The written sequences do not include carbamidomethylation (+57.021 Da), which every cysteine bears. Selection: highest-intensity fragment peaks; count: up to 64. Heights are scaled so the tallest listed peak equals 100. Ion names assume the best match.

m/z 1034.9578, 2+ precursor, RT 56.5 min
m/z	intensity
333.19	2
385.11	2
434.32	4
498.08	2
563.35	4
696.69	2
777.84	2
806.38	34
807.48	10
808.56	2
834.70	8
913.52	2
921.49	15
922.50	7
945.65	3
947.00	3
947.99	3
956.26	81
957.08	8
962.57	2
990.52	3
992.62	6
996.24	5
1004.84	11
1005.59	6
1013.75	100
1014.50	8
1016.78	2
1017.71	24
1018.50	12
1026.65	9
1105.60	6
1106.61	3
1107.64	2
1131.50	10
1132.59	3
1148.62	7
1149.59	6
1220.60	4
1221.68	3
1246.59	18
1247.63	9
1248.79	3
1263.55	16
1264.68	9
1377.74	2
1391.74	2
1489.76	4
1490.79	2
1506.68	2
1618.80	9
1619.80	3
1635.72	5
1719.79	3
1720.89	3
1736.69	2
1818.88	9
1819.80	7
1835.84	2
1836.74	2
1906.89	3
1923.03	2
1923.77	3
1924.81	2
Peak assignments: 333.19 y3; 434.32 y4; 563.35 y5; 921.49 y8; 1391.74 y12; 834.70 y14(2+); 956.26 y17(2+); 962.57 b8; 1148.62 b10; 1377.74 b12; 1506.68 b13; 1635.72 b14; 1736.69 b15; 1923.03 b17; 947.00 y17-18(2+); 385.11 b4-17; 1131.50 b10-17; 1489.76 b13-17; 1618.80 b14-17; 1719.79 b15-17; 1818.88 b16-17; 806.38 y7 or b7; 1246.59 y11-17 or b11-17; 1263.55 b11 or y11; 922.50 y8 13C; 1132.59 b10-17 13C; 1149.59 b10 13C; 1490.79 b13-17 13C; 1619.80 b14-17 13C; 1720.89 b15-17 13C; 1819.80 b16-17 13C
Sequences that fit: {"[Carbamyl]-DGGELYQRADDNEETVSK": 0.85}
Formula: C83H129N25O37
Precursor mass error: +1.4 ppm
Intensity explained: 51%
Residues whose order the peaks leave open: G2-E4, L5-Y6, Q7-R8, A9-D10, D11-N12, V16-S17

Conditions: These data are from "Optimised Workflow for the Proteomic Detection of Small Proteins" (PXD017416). The sample was sourced from Bacillus subtilis subsp. subtilis str. 168. The sample: strain: 168 trp+; material: cells; extract: Lys-C digest; method: LTQ Orbitrap Elite, CID. Note that fragmentation was by CID. Fragments were measured at unit resolution, so match them within 0.5 m/z.